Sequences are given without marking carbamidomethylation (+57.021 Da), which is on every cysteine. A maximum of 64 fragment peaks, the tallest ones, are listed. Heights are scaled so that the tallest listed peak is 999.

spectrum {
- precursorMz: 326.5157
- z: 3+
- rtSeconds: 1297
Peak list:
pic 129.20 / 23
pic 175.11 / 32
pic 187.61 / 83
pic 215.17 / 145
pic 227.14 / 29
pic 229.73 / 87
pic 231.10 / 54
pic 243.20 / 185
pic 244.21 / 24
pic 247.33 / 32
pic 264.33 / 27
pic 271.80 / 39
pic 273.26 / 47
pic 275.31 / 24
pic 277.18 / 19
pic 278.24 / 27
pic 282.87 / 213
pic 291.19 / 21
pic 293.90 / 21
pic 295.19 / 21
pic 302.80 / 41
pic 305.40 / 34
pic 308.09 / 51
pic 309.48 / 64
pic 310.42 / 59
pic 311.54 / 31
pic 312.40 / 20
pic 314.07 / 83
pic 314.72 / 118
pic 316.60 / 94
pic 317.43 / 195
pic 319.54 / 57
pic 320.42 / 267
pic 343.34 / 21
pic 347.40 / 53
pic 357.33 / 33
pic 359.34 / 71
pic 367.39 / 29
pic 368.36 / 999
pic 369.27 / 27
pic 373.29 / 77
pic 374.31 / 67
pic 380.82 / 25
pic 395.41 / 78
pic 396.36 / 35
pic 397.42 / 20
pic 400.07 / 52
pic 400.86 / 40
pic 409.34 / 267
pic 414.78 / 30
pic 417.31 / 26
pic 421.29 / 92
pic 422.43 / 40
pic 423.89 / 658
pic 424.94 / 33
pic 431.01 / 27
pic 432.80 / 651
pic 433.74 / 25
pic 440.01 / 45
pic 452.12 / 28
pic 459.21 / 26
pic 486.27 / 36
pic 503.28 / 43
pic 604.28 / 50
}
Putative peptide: IEMTEVKK
Probability correct: 99%
Close rivals: none close
Mods: none
Molecular formula: C42H76N10O14S
Precursor error: -1.1 ppm
Bond coverage: 4 of 7
Precursor neutral mass: 976.525 Da
Residues the ladder does not order: M3-T4, E5-V6
Marked peaks: {"y2": 275.31, "y4": 503.28, "y6^2": 368.36, "y7^2": 432.80, "b2": 243.20, "y7-H2O^2": 423.89, "a2": 215.17, "y3^2 or b3^2": 187.61}

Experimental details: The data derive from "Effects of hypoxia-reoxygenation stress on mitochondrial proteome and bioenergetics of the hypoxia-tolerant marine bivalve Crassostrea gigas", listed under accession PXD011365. The specimen is from Magallana gigas. Conditions of this sample: material: gill mitochondria; extract: phosphoprotein-enriched mitochondrial proteins. The protease here was trypsin. Fragmentation = CID. Expect fragment mass errors of up to 0.5 m/z.